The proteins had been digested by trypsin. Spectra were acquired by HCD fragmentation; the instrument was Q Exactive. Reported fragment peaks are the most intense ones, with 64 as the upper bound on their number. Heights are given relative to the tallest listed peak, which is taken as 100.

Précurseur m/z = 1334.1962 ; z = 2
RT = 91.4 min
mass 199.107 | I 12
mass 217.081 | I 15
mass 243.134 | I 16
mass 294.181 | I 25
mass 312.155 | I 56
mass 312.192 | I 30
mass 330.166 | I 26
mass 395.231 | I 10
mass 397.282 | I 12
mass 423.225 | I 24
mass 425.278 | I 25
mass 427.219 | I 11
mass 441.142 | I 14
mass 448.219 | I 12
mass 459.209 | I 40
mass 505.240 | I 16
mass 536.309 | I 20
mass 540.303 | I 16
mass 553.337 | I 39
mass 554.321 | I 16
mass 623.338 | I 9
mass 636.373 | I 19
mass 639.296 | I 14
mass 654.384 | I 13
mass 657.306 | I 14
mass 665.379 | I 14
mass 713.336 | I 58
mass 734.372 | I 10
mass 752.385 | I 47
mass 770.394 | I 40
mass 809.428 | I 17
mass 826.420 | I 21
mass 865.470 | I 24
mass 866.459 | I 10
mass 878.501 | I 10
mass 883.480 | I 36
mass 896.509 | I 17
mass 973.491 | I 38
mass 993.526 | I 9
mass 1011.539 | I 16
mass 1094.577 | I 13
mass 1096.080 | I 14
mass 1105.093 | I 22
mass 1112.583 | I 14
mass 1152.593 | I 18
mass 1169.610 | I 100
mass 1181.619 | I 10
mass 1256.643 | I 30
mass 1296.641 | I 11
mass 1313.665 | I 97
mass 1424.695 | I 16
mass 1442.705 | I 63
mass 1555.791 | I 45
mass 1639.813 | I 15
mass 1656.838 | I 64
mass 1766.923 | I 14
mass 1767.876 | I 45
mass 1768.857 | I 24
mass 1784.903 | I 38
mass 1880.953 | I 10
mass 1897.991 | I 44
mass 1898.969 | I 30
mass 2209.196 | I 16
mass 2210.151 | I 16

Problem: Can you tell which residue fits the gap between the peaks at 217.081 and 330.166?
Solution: Between the peaks lies a gap of 113.085, matching leucine or isoleucine (L/I), for which the residue mass is 113.084.

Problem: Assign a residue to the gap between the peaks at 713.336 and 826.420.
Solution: Observed difference: 113.084. Matching residue: leucine or isoleucine (L/I). Residue mass: 113.084.

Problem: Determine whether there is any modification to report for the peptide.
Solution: No.

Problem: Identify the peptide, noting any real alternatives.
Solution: DTIEPTLLQTLEGSPVFLHAGPFAN
Estimated probability: 90%

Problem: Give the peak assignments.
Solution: y(11) (1169.610); y(13) (1313.665); y(16) (1656.838); y(14) (1442.705); y(7) (713.336); b(3)-H2O (312.155); b(7)-H2O (752.385); y(15) (1555.791); y(17)-NH3 (1767.876); y(18) (1897.991); b(4) (459.209); b(7) (770.394); int. PTLLQ (553.337); y(17) (1784.903); y(9) (973.491); b(8) (883.480); int. PTL (312.192); y(12) (1256.643); b(3) (330.166); int. PTL-H2O (294.181); int. PTLL (425.278); b(8)-H2O (865.470); y(21)²⁺ (1105.093); y(8) (826.420); y(11)-NH3 (1152.593); int. IE (243.134); y(5) (505.240); y(14)-H2O (1424.695); b(9) (1011.539); b(2) (217.081); y(16)-NH3 (1639.813); y(21)-H2O²⁺ (1096.080); b(6)-H2O (639.296); b(10) (1112.583); b(6) (657.306); int. PVFLHA (665.379); int. PTLLQT (654.384); b(10)-H2O (1094.577); y(4) (448.219); int. PT (199.107); y(13)-NH3 (1296.641); y(18)-NH3 (1880.953); b(9)-H2O (993.526)

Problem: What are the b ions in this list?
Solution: b2, b3, b4, b6, b7, b8, b9 and b10.

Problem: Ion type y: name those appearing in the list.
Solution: y4, y5, y7, y8, y9, y11, y12, y13, y14, y15, y16, y17, y18 and y21.

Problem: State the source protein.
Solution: C-1-tetrahydrofolate synthase, cytoplasmic (PSYICH_LOCUS15104, A0A9P0GLG2), residues 647 to 671.

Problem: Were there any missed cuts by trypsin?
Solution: Zero missed sites.